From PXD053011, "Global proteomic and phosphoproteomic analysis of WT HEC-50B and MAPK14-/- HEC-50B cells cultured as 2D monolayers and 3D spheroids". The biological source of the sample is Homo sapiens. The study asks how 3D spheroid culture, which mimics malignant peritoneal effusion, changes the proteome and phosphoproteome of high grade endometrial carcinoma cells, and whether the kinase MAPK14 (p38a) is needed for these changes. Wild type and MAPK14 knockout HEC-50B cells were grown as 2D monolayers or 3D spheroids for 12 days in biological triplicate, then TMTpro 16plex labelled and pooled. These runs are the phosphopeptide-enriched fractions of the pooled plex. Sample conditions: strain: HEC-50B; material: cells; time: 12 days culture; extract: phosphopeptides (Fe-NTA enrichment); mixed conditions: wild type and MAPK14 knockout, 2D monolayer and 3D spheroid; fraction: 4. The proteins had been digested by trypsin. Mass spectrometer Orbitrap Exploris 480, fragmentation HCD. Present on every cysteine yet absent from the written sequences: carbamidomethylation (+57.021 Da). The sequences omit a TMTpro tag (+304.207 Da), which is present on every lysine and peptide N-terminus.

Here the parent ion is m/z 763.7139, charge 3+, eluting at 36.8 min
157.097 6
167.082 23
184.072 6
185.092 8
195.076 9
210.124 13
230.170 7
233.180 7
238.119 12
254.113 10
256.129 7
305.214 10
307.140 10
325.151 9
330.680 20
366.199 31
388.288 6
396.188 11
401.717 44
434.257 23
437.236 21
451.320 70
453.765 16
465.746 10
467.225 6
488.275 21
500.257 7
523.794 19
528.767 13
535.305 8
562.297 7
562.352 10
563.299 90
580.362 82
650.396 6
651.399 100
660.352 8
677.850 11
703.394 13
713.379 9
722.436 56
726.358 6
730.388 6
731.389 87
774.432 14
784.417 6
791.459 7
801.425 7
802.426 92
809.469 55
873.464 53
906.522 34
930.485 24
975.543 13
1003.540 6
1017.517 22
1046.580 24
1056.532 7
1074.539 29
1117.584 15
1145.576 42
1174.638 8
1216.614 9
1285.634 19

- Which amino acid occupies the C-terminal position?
  The residue is lysine (K).

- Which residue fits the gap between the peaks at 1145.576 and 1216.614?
  Subtraction gives 71.038, which matches the residue mass of alanine (A) (71.037).

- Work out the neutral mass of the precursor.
  The expression (m/z − 1.00728) × 3 evaluates to 2288.120 Da.

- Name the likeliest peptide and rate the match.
  EEPAAAGSGAAS[+79.9663]PSAAEK (0.99)

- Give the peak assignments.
  m/z 157.10: internal-PS-CO
m/z 167.08: internal-PS-H2O
m/z 185.09: internal-PS
m/z 238.12: internal-PSA-H2O
m/z 256.13: internal-PSA
m/z 305.21: whole tag
m/z 434.26: b1
m/z 451.32: y1
m/z 453.77: y6++
m/z 488.28: y7-H3PO4++
m/z 523.79: y8-H3PO4++
m/z 535.31: a2
m/z 562.35: y2-H2O
m/z 563.30: b2
m/z 580.36: y2
m/z 651.40: y3
m/z 660.35: b3
m/z 703.39: a4
m/z 713.38: b4-H2O
m/z 722.44: y4
m/z 731.39: b4
m/z 774.43: a5
m/z 784.42: b5-H2O
m/z 791.46: y5-H2O
m/z 802.43: b5
m/z 809.47: y5
m/z 873.46: b6
m/z 906.52: y6
m/z 930.49: b7
m/z 975.54: y7-H3PO4
m/z 1017.52: b8
m/z 1046.58: y8-H3PO4
m/z 1056.53: b9-H2O
m/z 1074.54: b9
m/z 1117.58: a10
m/z 1145.58: b10
m/z 1174.64: y10-H3PO4
m/z 1216.61: b11
m/z 1285.63: b12-H3PO4

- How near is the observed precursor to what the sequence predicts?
  Calc. m/z 763.7134, error +0.7 ppm.